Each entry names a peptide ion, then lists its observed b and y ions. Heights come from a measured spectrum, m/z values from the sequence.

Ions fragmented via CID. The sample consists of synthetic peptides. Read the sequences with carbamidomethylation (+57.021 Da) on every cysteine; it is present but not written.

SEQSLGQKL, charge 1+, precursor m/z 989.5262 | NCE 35
[345.140, 22%] [b3]
[388.255, 10%] [y3]
[432.173, 22%] [b4]
[445.277, 97%] [y4]
[545.257, 60%] [b5]
[558.361, 59%] [y5]
[602.278, 34%] [b6]
[645.393, 95%] [y6]
[730.337, 100%] [b7]
[773.452, 75%] [y7]
[858.432, 41%] [b8]
[902.494, 9%] [y8]

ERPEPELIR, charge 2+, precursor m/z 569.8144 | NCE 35
[175.119, 5%] [y1]
[286.151, 15%] [b2]
[288.203, 1%] [y2]
[383.204, 3%] [b3]
[401.287, 16%] [y3]
[426.217, 2%] [b7^2]
[427.243, 4%] [y7^2]
[505.293, 100%] [y8^2]
[512.246, 19%] [b4]
[609.299, 2%] [b5]
[627.382, 41%] [y5]
[738.342, 17%] [b6]
[756.425, 2%] [y6]
[851.426, 8%] [b7]
[853.478, 58%] [y7]
[964.510, 13%] [b8]

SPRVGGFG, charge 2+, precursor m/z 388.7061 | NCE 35
[185.092, 2%] [b2]
[223.108, 11%] [y2]
[280.129, 3%] [y3]
[337.151, 100%] [y4]
[341.193, 7%] [b3]
[345.190, 13%] [y7^2]
[351.190, 78%] [b7^2]
[436.219, 5%] [y5]
[440.262, 9%] [b4]
[497.283, 7%] [b5]
[554.305, 18%] [b6]
[592.320, 7%] [y6]
[701.373, 8%] [b7]

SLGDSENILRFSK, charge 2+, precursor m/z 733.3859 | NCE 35
[234.145, 9%] [y2]
[258.145, 4%] [b3]
[373.172, 16%] [b4]
[381.213, 34%] [y3]
[382.245, 7%] [y6^2]
[439.266, 8%] [y7^2]
[460.204, 5%] [b5]
[537.314, 63%] [y4]
[543.283, 13%] [b10^2]
[547.304, 100%] [y9^2]
[589.246, 5%] [b6]
[604.817, 17%] [y10^2]
[616.817, 7%] [b11^2]
[633.328, 98%] [y11^2]
[650.398, 76%] [y5]
[660.333, 9%] [b12^2]
[689.870, 20%] [y12^2]
[703.289, 15%] [b7]
[763.482, 32%] [y6]
[816.373, 16%] [b8]
[877.525, 58%] [y7]
[929.457, 9%] [b9]
[1006.568, 20%] [y8]
[1085.559, 57%] [b10]
[1093.600, 46%] [y9]
[1208.627, 7%] [y10]
[1232.627, 30%] [b11]
[1265.648, 38%] [y11]
[1319.659, 37%] [b12]

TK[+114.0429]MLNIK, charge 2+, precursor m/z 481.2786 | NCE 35
[147.113, 5%] [y1]
[244.166, 1%] [y4^2]
[260.197, 8%] [y2]
[309.686, 1%] [y5^2]
[344.193, 23%] [b2]
[351.684, 20%] [b5^2]
[374.240, 18%] [y3]
[408.226, 1%] [b6^2]
[430.755, 19%] [y6^2]
[475.233, 6%] [b3]
[487.324, 13%] [y4]
[588.317, 9%] [b4]
[618.364, 100%] [y5]
[702.360, 28%] [b5]
[815.444, 13%] [b6]
[860.502, 2%] [y6]

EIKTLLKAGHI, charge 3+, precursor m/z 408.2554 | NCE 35
[132.102, 4%] [y1]
[243.134, 7%] [b2]
[263.161, 2%] [y5^2]
[269.161, 3%] [y2]
[319.703, 3%] [y6^2]
[326.182, 3%] [y3]
[349.726, 3%] [b6^2]
[371.229, 100%] [b3]
[376.245, 3%] [y7^2]
[397.219, 9%] [y4]
[426.769, 6%] [y8^2]
[449.292, 1%] [b8^2]
[472.277, 2%] [b4]
[477.803, 3%] [b9^2]
[490.816, 27%] [y9^2]
[525.314, 6%] [y5]
[546.332, 51%] [b10^2]
[547.358, 33%] [y10^2]
[585.361, 2%] [b5]
[638.398, 2%] [y6]
[698.445, 3%] [b6]
[852.530, 2%] [y8]

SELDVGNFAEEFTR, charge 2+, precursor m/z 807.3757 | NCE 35
[276.167, 6%] [y2]
[330.166, 6%] [b3]
[423.235, 10%] [y3]
[445.193, 12%] [b4]
[507.238, 2%] [y8^2]
[544.261, 28%] [b5]
[552.278, 21%] [y4]
[585.283, 5%] [y10^2]
[601.283, 6%] [b6]
[642.796, 5%] [y11^2]
[681.320, 20%] [y5]
[699.338, 33%] [y12^2]
[715.326, 7%] [b7]
[752.357, 32%] [y6]
[763.860, 5%] [y13^2]
[862.394, 11%] [b8]
[899.426, 20%] [y7]
[933.431, 4%] [b9]
[1013.469, 15%] [y8]
[1062.474, 6%] [b10]
[1070.490, 100%] [y9]
[1169.559, 18%] [y10]
[1191.516, 4%] [b11]
[1284.585, 13%] [y11]
[1338.585, 4%] [b12]
[1397.670, 3%] [y12]
[1439.633, 3%] [b13]

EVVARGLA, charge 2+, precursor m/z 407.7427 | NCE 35
[203.139, 3%] [y2]
[208.634, 1%] [y4^2]
[229.118, 18%] [b2]
[244.153, 4%] [y5^2]
[260.160, 13%] [y3]
[278.166, 3%] [b5^2]
[293.687, 39%] [y6^2]
[306.677, 3%] [b6^2]
[328.187, 11%] [b3]
[343.221, 8%] [y7^2]
[363.219, 24%] [b7^2]
[399.224, 90%] [b4]
[416.262, 41%] [y4]
[487.299, 100%] [y5]
[555.325, 18%] [b5]
[586.367, 58%] [y6]
[612.346, 4%] [b6]
[725.430, 4%] [b7]

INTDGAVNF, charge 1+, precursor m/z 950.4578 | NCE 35
[280.129, 5%] [y2]
[379.198, 4%] [y3]
[444.209, 14%] [b4]
[450.235, 2%] [y4]
[507.256, 11%] [y5]
[572.267, 25%] [b6]
[622.283, 16%] [y6]
[671.336, 100%] [b7]
[723.331, 54%] [y7]
[785.379, 88%] [b8]
[837.374, 9%] [y8]

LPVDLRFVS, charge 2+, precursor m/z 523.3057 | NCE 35
[211.144, 7%] [b2]
[310.213, 4%] [b3]
[352.187, 3%] [y3]
[418.237, 3%] [y7^2]
[421.250, 10%] [b7^2]
[425.239, 7%] [b4]
[466.764, 100%] [y8^2]
[470.784, 76%] [b8^2]
[508.288, 7%] [y4]
[621.372, 11%] [y5]
[694.425, 3%] [b6]
[736.399, 22%] [y6]
[835.467, 23%] [y7]
[841.493, 4%] [b7]
[932.520, 6%] [y8]
[940.561, 3%] [b8]

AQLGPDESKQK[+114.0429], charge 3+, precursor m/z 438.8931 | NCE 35
[200.103, 27%] [b2]
[261.156, 3%] [y1]
[302.674, 3%] [y4^2]
[313.187, 11%] [b3]
[367.196, 1%] [y5^2]
[370.208, 2%] [b4]
[389.214, 3%] [y2]
[463.733, 1%] [b9^2]
[473.235, 10%] [y7^2]
[501.746, 45%] [y8^2]
[517.309, 2%] [y3]
[527.762, 1%] [b10^2]
[558.288, 100%] [y9^2]
[582.288, 2%] [b6]
[604.341, 5%] [y4]
[711.331, 1%] [b7]

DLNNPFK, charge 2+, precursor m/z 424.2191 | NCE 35
[147.113, 6%] [y1]
[229.118, 27%] [b2]
[294.181, 4%] [y2]
[343.161, 4%] [b3]
[366.706, 5%] [y6^2]
[391.234, 19%] [y3]
[457.204, 8%] [b4]
[505.277, 16%] [y4]
[554.257, 2%] [b5]
[619.320, 100%] [y5]
[701.325, 6%] [b6]